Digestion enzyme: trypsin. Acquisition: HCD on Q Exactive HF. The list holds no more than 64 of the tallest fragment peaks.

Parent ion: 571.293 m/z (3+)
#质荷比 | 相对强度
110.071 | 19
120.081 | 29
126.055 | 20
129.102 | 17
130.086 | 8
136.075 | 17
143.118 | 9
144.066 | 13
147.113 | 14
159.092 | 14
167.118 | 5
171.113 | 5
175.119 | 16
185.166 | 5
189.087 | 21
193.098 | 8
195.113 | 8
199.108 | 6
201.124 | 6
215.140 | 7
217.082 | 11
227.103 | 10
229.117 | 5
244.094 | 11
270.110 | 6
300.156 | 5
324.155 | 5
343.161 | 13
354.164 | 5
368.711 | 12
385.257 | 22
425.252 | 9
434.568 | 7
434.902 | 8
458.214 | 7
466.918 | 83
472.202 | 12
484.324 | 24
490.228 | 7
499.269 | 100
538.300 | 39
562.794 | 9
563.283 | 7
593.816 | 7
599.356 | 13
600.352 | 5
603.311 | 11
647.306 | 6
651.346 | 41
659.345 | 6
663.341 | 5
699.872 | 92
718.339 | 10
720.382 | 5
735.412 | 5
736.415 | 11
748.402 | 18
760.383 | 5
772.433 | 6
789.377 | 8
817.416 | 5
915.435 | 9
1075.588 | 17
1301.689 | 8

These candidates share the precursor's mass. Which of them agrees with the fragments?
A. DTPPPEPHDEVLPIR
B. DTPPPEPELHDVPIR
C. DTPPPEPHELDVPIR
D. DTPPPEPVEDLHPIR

Answer B: DTPPPEPELHDVPIR.

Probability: 99%
Labelled peaks: imm. H (110.071), int(PP-CO) (167.118), int(TP-CO) (171.113), y1 (175.119), a2 (189.087), int(PP) (195.113), int(TP) (199.108), b2 (217.082), int(PE) (227.103), int(PPE) (324.155), y6++ (368.711), y3 (385.257), y7++ (425.252), y12+++ (466.918), y4 (484.324), b5-H2O (490.228), y13+++ (499.269), y9++ (538.300), y10-H2O++ (593.816), y5 (599.356), int(PPPEPE) (647.306), y11++ (651.346), int(PPEPEL) (663.341), y12++ (699.872), y6 (736.415), y13++ (748.402), b14-H2O++ (760.383), y9 (1075.588), y11 (1301.689)